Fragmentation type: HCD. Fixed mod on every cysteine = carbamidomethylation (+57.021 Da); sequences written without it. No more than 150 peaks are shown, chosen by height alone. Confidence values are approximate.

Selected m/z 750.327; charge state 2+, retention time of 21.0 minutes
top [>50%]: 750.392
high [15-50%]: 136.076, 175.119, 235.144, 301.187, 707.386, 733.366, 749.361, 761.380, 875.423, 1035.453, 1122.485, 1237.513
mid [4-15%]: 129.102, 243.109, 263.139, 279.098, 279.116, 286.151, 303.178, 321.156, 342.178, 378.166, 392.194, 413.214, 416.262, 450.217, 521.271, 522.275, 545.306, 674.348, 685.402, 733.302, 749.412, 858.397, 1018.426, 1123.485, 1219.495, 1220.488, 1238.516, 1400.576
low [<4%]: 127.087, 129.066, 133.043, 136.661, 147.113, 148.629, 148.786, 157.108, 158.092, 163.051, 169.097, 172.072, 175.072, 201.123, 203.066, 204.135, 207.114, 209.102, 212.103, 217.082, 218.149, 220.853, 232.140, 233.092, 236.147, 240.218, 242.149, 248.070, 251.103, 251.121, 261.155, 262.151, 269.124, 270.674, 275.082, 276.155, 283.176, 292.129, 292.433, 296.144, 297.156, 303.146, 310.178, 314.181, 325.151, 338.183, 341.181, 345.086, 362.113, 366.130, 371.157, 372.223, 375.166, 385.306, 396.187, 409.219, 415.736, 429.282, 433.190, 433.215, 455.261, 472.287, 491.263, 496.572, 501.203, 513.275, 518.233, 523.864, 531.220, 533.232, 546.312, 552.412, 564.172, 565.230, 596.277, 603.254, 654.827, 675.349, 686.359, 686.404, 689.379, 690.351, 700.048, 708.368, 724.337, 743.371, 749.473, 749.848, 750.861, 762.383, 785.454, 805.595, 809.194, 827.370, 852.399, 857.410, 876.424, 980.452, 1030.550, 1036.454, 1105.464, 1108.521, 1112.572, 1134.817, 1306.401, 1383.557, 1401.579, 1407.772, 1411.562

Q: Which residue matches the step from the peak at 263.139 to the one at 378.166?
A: The difference is 115.027, which corresponds to aspartate (D), residue mass 115.027.

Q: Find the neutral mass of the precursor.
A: 1498.639 Da, which is the difference m/z − 1.00728 multiplied by 2.

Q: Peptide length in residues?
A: 12 residues long.

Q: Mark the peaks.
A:
133.043,immonium C(cam)
136.076,immonium Y
157.108,y1-H2O
158.092,y1-NH3
175.072,internal-DS-CO
175.119,y1
203.066,internal-DS
217.082,internal-SE
235.144,a2
236.147,a2+i
242.149,internal-IQ
248.070,internal-SC
251.103,internal-YD-CO
263.139,b2
275.082,internal-CN
279.098,internal-YD
286.151,y2-NH3
303.178,y2
362.113,internal-SCN
366.130,internal-YDS
378.166,b3
416.262,y3
518.233,y8(2+)
545.306,y4
546.312,y4+i
674.348,y5
675.349,y5+i
743.371,y6-H2O
761.380,y6
762.383,y6+i
857.410,y7-H2O
858.397,y7-NH3
875.423,y7
876.424,y7+i
1018.426,y8-NH3
1035.453,y8
1036.454,y8+i
1105.464,y9-NH3
1122.485,y9
1123.485,y9+i
1219.495,y10-H2O
1220.488,y10-H2O+i
1237.513,y10
1238.516,y10+i
1383.557,y11-NH3
1400.576,y11
1401.579,y11+i

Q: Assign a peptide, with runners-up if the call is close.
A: VYDSCNSEEIQR
ID confidence: near certain, 99%

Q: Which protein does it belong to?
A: Nesprin-1 (SYNE1, Q8NF91), residues 7913 to 7924.